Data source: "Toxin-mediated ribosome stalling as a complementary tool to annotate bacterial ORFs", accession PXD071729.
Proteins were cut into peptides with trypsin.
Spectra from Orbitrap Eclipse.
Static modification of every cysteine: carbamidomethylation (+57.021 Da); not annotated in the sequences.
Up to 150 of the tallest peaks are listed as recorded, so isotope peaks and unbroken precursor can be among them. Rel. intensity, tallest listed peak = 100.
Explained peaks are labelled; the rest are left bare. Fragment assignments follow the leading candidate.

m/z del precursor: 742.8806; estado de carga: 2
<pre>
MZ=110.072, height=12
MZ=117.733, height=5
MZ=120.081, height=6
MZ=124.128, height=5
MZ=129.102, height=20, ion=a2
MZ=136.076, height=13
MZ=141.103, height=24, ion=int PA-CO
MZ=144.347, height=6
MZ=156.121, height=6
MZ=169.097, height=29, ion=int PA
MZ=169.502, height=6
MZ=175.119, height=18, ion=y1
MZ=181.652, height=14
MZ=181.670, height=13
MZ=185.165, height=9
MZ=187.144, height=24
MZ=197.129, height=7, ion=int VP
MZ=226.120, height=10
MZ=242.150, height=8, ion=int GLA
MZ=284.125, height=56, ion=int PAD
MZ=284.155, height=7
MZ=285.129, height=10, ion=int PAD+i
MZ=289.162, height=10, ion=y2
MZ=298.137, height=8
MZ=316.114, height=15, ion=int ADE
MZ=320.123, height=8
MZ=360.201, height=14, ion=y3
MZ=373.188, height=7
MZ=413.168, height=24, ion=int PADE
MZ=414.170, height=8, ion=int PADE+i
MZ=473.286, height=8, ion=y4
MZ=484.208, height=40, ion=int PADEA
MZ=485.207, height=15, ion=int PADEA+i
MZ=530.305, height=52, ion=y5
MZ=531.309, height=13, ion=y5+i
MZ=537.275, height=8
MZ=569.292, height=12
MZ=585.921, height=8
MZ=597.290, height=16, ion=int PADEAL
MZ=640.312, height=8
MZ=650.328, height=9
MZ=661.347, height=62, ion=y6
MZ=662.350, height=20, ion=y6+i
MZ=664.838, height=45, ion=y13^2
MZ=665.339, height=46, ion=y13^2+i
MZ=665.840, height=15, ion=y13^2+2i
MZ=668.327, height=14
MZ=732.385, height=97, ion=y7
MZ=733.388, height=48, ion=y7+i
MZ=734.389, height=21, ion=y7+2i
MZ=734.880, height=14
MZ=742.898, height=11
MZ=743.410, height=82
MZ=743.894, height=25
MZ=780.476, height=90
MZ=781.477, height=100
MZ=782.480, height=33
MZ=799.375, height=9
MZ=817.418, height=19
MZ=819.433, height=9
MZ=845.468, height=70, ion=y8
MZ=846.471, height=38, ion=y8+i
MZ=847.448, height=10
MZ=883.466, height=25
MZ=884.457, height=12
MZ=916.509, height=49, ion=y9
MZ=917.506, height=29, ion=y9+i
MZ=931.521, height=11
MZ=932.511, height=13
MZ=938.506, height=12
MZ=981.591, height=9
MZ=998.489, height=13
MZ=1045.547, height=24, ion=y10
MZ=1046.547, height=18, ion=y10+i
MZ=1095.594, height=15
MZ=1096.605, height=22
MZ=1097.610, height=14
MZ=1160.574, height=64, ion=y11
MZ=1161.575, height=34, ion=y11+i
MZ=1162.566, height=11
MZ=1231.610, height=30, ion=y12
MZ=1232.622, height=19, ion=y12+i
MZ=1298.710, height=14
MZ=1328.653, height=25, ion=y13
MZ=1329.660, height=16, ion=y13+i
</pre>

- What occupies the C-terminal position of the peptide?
  R, that is, arginine.

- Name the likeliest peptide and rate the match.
  GVPADEALAMGLANR (prob. 99%)

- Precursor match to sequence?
  Error in ppm: +0.9 (calculated m/z 742.8799).

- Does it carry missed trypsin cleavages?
  There are none.